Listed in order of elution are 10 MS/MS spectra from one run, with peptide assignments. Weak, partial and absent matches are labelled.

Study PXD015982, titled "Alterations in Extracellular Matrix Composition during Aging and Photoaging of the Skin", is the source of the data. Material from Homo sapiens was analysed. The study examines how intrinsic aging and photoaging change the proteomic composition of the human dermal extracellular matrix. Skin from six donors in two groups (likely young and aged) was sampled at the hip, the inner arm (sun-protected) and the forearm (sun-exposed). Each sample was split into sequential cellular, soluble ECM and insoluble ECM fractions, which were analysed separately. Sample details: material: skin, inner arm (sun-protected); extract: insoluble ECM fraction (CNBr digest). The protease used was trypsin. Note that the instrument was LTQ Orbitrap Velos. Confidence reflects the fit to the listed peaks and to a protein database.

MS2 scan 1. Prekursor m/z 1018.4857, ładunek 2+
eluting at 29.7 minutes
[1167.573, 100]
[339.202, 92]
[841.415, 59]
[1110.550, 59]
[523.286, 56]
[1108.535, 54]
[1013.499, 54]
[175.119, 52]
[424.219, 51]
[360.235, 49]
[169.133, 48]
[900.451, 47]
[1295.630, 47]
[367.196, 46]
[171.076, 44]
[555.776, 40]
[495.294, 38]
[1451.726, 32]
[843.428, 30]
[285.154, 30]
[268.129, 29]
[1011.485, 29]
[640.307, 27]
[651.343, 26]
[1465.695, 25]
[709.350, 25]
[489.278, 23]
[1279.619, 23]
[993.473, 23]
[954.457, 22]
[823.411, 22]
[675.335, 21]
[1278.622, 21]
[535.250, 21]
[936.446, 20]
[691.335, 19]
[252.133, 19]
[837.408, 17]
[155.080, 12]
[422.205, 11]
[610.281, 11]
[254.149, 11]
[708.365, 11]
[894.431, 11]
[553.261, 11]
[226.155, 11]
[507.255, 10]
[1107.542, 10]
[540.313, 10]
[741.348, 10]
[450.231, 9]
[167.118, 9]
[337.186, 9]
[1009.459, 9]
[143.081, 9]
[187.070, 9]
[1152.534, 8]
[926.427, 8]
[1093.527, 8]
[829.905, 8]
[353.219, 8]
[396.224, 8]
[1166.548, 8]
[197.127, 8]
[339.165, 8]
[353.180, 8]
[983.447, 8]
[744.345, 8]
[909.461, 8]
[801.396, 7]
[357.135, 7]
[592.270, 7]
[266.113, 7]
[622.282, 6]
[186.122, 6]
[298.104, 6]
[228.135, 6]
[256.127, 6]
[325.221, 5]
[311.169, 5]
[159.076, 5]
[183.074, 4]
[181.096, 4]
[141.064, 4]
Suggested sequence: none found

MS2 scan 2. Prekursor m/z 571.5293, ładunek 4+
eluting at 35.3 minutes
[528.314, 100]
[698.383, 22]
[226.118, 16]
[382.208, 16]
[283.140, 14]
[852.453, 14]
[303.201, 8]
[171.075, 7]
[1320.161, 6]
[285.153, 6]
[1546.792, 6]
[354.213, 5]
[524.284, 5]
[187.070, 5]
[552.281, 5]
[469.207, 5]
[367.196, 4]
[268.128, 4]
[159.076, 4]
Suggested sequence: GEGGPP[Oxidation]GVAGPP[Oxidation]GGSGPAGPP[Oxidation]GPQGVK
Confidence in the match: 0.25
Lower-ranked matches: something else (0.75)
Matched peaks: [(303.20, "y3+ +GVK"), (528.31, "y5+ +PQ"), (698.38, "y7+ +P[Oxidation]G"), (852.45, "y9+ +GP"), (187.07, "b2+ +GE"), (159.08, "a2+"), (171.08, "P[Oxidation]G internal"), (226.12, "PQ internal"), (268.13, "GPP[Oxidation] internal"), (283.14, "GPQ internal"), (285.15, "QGV internal"), (367.20, "PP[Oxidation]GV internal"), (382.21, "PQGV internal")]

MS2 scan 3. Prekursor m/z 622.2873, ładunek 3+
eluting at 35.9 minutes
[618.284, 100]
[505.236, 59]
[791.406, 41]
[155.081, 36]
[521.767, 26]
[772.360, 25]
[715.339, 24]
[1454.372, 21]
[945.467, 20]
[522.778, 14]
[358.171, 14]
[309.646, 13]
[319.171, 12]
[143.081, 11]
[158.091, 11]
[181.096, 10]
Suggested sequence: GPP[Oxidation]GP[Oxidation]M[Oxidation]GPP[Oxidation]GLAGPP[Oxidation]GESGR
Confidence in the match: 0.15
Lower-ranked matches: GPP[Oxidation]GPM[Oxidation]GP[Oxidation]P[Oxidation]GLAGPP[Oxidation]GESGR (0.15); GPP[Oxidation]GP[Oxidation]MGP[Oxidation]P[Oxidation]GLAGPP[Oxidation]GESGR (0.05); something else (0.65)
Matched peaks (top candidate): [(319.17, "y3+ +SGR"), (505.24, "y5+ +GE"), (618.28, "y6+ +P[Oxidation]"), (309.65, "y6++"), (715.34, "y7+ +P"), (358.17, "y7++"), (772.36, "y8+ +G"), (155.08, "b2+ +GP"), (158.09, "y1-NH3+")]

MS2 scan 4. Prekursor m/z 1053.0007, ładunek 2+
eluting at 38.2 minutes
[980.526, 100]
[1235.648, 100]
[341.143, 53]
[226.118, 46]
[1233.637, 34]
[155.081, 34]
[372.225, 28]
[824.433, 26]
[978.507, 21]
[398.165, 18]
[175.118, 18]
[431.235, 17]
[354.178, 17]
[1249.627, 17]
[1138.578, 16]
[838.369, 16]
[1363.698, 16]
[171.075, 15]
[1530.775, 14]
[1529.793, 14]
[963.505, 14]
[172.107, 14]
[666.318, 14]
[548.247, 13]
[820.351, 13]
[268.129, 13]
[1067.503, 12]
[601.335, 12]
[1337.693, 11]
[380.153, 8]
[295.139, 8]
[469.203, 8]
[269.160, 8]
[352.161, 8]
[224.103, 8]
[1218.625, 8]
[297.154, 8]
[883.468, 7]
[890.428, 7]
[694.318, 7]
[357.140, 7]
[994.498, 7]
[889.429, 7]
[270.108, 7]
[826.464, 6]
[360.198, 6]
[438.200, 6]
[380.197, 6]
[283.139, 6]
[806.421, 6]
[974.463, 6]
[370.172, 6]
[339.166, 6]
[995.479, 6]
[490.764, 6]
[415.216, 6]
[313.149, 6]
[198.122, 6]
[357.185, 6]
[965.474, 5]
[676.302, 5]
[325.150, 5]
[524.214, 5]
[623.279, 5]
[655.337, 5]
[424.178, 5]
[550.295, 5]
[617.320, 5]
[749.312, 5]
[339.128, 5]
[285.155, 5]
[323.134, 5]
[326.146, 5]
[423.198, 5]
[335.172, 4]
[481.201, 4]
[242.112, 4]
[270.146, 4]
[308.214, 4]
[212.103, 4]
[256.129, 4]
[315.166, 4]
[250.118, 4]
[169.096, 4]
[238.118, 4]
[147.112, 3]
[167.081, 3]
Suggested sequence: no peptide assigned

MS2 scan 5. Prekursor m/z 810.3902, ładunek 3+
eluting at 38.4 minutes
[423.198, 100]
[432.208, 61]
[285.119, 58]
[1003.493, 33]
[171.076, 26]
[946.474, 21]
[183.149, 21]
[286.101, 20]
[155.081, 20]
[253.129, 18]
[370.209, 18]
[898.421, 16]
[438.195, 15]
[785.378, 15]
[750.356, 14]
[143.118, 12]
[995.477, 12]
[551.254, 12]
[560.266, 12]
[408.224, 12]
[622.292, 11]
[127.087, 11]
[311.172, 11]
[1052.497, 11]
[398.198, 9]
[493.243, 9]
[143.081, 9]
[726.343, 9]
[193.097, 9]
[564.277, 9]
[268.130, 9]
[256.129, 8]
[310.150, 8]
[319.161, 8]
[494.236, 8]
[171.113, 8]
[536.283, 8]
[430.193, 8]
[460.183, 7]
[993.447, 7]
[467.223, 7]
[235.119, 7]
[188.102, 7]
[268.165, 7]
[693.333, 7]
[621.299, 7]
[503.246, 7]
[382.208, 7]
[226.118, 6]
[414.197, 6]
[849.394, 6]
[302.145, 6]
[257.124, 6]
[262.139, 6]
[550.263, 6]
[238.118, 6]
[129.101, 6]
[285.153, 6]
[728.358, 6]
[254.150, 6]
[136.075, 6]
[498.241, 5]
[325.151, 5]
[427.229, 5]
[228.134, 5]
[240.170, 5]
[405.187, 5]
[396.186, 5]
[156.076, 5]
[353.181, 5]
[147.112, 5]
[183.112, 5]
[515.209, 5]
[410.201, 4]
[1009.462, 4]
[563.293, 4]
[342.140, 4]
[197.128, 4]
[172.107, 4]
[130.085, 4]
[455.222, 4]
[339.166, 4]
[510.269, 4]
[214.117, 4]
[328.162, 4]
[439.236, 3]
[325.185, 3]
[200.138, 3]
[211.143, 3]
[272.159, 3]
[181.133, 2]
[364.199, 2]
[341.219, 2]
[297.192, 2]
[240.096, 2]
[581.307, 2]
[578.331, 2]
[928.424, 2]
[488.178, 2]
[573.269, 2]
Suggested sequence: unidentified

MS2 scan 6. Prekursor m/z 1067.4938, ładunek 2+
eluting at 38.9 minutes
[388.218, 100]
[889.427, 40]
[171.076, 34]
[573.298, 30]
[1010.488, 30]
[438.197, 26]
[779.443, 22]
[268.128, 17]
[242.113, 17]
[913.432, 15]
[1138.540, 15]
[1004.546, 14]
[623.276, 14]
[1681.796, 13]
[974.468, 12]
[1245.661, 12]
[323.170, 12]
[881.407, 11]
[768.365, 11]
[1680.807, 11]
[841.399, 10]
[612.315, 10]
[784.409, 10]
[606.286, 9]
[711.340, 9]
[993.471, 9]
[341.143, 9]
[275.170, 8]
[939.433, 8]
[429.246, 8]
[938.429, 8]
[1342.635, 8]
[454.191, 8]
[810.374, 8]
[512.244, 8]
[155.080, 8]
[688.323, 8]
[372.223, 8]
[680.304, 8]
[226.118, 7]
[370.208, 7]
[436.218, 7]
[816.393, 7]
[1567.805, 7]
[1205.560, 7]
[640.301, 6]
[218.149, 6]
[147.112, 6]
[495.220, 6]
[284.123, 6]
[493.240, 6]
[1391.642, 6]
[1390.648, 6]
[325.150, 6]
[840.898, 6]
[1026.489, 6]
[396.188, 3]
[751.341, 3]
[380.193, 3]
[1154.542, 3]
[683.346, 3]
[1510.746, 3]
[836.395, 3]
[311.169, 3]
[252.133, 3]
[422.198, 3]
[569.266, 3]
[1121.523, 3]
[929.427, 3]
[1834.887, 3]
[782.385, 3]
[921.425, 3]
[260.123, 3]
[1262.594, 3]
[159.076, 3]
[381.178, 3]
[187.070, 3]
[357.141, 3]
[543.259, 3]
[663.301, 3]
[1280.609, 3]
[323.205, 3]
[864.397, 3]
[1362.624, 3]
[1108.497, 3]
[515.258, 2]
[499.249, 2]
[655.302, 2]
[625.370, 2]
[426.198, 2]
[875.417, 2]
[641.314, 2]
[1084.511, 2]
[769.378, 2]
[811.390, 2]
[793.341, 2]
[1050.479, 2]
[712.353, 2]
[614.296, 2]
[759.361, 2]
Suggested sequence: GEP[Oxidation]GPP[Oxidation]GPAGFAGPPGADGQP[Oxidation]GAK
Confidence in the match: 0.70
Lower-ranked matches: something else (0.30)
Matched peaks: [(147.11, "y1+ +K"), (218.15, "y2+ +A"), (275.17, "y3+ +G"), (388.22, "y4+ +P[Oxidation]"), (573.30, "y6+ +GQ"), (688.32, "y7+ +D"), (759.36, "y8+ +A"), (816.39, "y9+ +G"), (913.43, "y10+ +P"), (1010.49, "y11+ +P"), (1138.54, "y13+ +AG"), (1342.64, "y15+ +GF"), (1510.75, "y17+ +PA"), (1680.81, "y19+ +P[Oxidation]G"), (840.90, "y19++"), (889.43, "y20++ +P"), (1834.89, "y21+ +G"), (974.47, "y22++ +P[Oxidation]"), (187.07, "b2+ +GE"), (357.14, "b4+ +P[Oxidation]G"), (454.19, "b5+ +P"), (370.21, "y4-H2O+"), (499.25, "y5-NH3+"), (993.47, "y11-NH3+"), (1050.48, "y12-NH3+"), (1121.52, "y13-NH3+"), (663.30, "y15-NH3++"), (159.08, "a2+"), (426.20, "a5+"), (155.08, "GP internal"), (171.08, "P[Oxidation]G internal"), (226.12, "GPA internal"), (242.11, "QP[Oxidation] internal"), (252.13, "GPP internal"), (268.13, "P[Oxidation]GP internal"), (323.17, "AGPP internal"), (325.15, "GPP[Oxidation]G internal"), (341.14, "PGAD internal"), (381.18, "P[Oxidation]GPP[Oxidation] internal"), (396.19, "P[Oxidation]GPAG internal"), (436.22, "PP[Oxidation]GPA internal"), (438.20, "P[Oxidation]GPP[Oxidation]G internal"), (493.24, "PP[Oxidation]GPAG internal"), (495.22, "PPGADG internal"), (543.26, "P[Oxidation]GPAGF internal"), (841.40, "y19++ isotope")]

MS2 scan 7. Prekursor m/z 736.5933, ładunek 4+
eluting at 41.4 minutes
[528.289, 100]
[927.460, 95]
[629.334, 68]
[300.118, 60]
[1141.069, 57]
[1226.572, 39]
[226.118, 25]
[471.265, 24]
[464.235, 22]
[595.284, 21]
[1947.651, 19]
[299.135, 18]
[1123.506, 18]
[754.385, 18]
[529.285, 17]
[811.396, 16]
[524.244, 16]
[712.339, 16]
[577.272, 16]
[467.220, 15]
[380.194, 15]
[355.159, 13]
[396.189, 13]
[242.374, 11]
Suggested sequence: GPP[Oxidation]GAAGAPGPQGFQGPAGEP[Oxidation]GEP[Oxidation]GQTGPAGAR
Confidence in the match: 0.35
Lower-ranked matches: something else (0.65)
Matched peaks: [(471.27, "y5+"), (528.29, "y6+ +G"), (629.33, "y7+ +T"), (927.46, "y10+ +P[Oxidation]GQ"), (464.24, "y10++"), (1226.57, "y13+ +P[Oxidation]GE"), (396.19, "b5+"), (467.22, "b6+ +A"), (524.24, "b7+ +G"), (595.28, "b8+ +A"), (577.27, "b8-H2O+"), (226.12, "PQ internal"), (299.14, "P[Oxidation]GQ internal"), (300.12, "GEP[Oxidation] internal"), (355.16, "PAGE internal"), (380.19, "PGPQ internal")]

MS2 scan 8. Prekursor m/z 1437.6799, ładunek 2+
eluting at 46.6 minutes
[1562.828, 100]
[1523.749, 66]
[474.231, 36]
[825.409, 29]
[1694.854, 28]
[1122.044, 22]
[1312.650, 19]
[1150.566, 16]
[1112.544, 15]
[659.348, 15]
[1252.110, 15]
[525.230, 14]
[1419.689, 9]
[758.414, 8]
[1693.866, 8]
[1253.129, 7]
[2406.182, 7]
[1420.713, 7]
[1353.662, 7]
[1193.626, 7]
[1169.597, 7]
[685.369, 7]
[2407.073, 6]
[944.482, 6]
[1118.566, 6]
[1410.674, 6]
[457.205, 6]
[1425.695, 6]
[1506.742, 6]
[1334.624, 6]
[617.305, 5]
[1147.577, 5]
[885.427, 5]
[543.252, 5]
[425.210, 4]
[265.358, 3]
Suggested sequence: GEQGPP[Oxidation]GPP[Oxidation]GFQGLP[Oxidation]GPSGPAGEVGKP[Oxidation]GER
Confidence in the match: 0.35
Lower-ranked matches: something else (0.65)
Matched peaks: [(474.23, "y4+"), (659.35, "y6+ +GK"), (758.41, "y7+ +V"), (944.48, "y9+ +GE"), (1169.60, "y12+ +GPA"), (1353.66, "y14+ +PS"), (1410.67, "y15+ +G"), (1523.75, "y16+ +P[Oxidation]"), (1693.87, "y18+ +GL"), (1118.57, "y23++"), (2406.18, "y25+ +P[Oxidation]G"), (1252.11, "y26++ +P"), (457.21, "y4-NH3+"), (1506.74, "y16-NH3+"), (1334.62, "b14-NH3+")]

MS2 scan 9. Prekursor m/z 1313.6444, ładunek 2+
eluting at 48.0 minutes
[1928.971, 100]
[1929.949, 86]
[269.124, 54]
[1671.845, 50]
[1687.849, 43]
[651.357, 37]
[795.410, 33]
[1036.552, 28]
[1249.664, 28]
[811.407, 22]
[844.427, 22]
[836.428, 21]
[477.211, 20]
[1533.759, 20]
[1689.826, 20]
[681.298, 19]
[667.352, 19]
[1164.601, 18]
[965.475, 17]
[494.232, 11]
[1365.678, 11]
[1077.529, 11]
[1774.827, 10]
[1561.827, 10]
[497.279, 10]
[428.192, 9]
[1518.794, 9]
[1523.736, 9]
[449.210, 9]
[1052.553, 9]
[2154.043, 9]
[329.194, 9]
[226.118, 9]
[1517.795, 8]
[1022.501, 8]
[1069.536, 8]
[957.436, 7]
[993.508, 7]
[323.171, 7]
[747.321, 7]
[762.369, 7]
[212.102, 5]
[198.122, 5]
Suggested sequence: GFPGNPGAPGSP[Oxidation]GPAGQQGAIGSPGPAGPR
Confidence in the match: 0.25
Lower-ranked matches: GFPGNPGAP[Oxidation]GSPGPAGQQGAIGSPGPAGPR (0.10); something else (0.65)
Matched peaks (top candidate): [(329.19, "y3+ +GPR"), (497.28, "y5+ +PA"), (651.36, "y7+ +PG"), (795.41, "y9+ +GS"), (1036.55, "y12+ +GAI"), (1164.60, "y13+ +Q"), (1517.80, "y17+"), (1687.85, "y19+ +P[Oxidation]G"), (844.43, "y19++"), (1928.97, "y22+ +PGS"), (2154.04, "y25+ +PGA"), (1077.53, "y25++"), (681.30, "b8-NH3+"), (212.10, "NP internal"), (226.12, "PGA internal"), (269.12, "PGN internal"), (323.17, "PGAP internal"), (494.23, "PGNPGA internal"), (1518.79, "y17+ isotope")]

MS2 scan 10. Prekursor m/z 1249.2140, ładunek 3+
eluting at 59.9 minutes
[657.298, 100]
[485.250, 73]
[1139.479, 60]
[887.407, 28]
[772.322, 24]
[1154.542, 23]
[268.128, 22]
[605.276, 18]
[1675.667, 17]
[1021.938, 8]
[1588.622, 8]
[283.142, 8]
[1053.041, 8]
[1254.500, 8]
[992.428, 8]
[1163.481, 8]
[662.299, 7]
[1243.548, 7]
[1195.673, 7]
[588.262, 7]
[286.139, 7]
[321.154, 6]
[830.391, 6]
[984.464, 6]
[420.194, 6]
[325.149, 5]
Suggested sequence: GPQGHQGPAGPP[Oxidation]GPP[Oxidation]GP[Oxidation]P[Oxidation]GPP[Oxidation]GVSGGGYDFGYDGDFYR
Confidence in the match: 0.15
Lower-ranked matches: GPQGHQGPAGPP[Oxidation]GP[Oxidation]P[Oxidation]GPP[Oxidation]GPP[Oxidation]GVSGGGYDFGYDGDFYR (0.15); something else (0.70)
Matched peaks (top candidate): [(485.25, "y3+ +FYR"), (657.30, "y5+ +GD"), (772.32, "y6+ +D"), (1139.48, "y9+ +FGY"), (1254.50, "y10+ +D"), (1588.62, "y14+"), (1675.67, "y15+ +S"), (283.14, "b3+ +GPQ"), (605.28, "b6+ +GHQ"), (662.30, "b7+ +G"), (830.39, "b9+ +PA"), (887.41, "b10+ +G"), (984.46, "b11+ +P"), (1154.54, "b13+ +P[Oxidation]G"), (321.15, "y2-NH3+"), (588.26, "b6-NH3+"), (1243.55, "p-NH3+++"), (268.13, "GPP[Oxidation] internal"), (325.15, "GPP[Oxidation]G internal")]